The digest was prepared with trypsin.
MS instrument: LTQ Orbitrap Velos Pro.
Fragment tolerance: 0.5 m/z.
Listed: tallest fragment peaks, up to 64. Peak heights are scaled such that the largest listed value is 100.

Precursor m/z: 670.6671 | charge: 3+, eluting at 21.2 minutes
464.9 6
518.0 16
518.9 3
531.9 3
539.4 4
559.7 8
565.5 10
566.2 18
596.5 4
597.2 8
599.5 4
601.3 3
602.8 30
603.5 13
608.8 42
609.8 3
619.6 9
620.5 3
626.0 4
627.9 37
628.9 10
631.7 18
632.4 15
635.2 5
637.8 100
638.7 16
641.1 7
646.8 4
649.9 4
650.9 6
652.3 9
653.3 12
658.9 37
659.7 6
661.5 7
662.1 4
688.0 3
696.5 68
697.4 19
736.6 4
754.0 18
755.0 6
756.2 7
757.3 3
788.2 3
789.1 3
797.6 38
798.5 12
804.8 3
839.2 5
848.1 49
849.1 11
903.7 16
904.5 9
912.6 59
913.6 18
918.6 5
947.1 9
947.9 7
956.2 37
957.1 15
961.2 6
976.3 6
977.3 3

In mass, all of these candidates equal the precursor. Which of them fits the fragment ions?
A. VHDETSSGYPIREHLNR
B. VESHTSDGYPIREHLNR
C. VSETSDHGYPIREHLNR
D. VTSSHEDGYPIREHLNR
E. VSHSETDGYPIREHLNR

Candidate C, VSETSDHGYPIREHLNR.

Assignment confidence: near certain
Fragment matches:
| m/z | ion |
|---|---|
| 539.4 | y4 |
| 518.0 | y8^2 |
| 599.5 | y9^2 |
| 627.9 | y10^2 |
| 696.5 | y11^2 |
| 754.0 | y12^2 |
| 797.6 | y13^2 |
| 848.1 | y14^2 |
| 912.6 | y15^2 |
| 608.8 | y15^3 |
| 956.2 | y16^2 |
| 637.8 | y16^3 |
| 756.2 | b7 |
| 976.3 | b9 |
| 918.6 | b16^2 |
| 947.1 | y16-18^2 |
| 757.3 | b7 isotope |
| 977.3 | b9 isotope |